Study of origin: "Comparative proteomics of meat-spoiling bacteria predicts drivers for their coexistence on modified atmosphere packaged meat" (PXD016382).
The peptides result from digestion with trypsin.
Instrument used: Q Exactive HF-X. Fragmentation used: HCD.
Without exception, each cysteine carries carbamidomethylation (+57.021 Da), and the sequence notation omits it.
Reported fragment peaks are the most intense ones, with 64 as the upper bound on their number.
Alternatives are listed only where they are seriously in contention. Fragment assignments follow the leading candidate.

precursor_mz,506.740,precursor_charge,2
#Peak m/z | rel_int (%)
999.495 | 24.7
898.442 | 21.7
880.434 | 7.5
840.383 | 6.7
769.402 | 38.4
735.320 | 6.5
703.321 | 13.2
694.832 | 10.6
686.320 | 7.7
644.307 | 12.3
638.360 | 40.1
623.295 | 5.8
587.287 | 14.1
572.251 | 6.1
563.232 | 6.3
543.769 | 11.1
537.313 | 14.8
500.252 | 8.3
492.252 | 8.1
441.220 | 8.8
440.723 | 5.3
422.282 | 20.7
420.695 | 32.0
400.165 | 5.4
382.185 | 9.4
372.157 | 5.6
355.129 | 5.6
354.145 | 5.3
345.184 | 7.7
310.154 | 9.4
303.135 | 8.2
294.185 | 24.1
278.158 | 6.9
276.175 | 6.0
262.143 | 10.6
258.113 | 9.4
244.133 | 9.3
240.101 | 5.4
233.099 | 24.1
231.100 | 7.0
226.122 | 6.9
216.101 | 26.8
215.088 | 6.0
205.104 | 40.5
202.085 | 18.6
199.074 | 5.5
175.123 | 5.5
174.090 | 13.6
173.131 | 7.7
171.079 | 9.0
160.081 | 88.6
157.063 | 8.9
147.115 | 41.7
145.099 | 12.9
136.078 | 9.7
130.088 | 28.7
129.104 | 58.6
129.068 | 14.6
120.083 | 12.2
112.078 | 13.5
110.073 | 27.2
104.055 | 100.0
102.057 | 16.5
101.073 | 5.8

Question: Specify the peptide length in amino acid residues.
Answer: Peptide length = 8 residues.

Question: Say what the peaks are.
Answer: y1 (147.115) | y2 (278.158) | y3 (441.220) | y5 (703.321) | y6 (840.383) | y6^2 (420.695) | b3 (310.154) | b5 (572.251) | b6 (735.320) | y1-H2O (129.104) | y1-NH3 (130.088) | a2 (145.099) | internal HFD (400.165) | internal HFDY (563.232) | imm(M) (104.055) | imm(H) (110.073) | imm(F) (120.083) | imm(Y) (136.078)

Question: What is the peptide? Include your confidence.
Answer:
#1 TAHFDYMK - 0.99
Apparently also in the isolation window: MTNSSTEMTDKFK (3+, m/z 507.24): b2 (233.099) | y2 (294.185) | y3 (422.282) | y4 (537.313) | y5 (638.360) | y6 (769.402) | y7 (898.442) | y8 (999.495)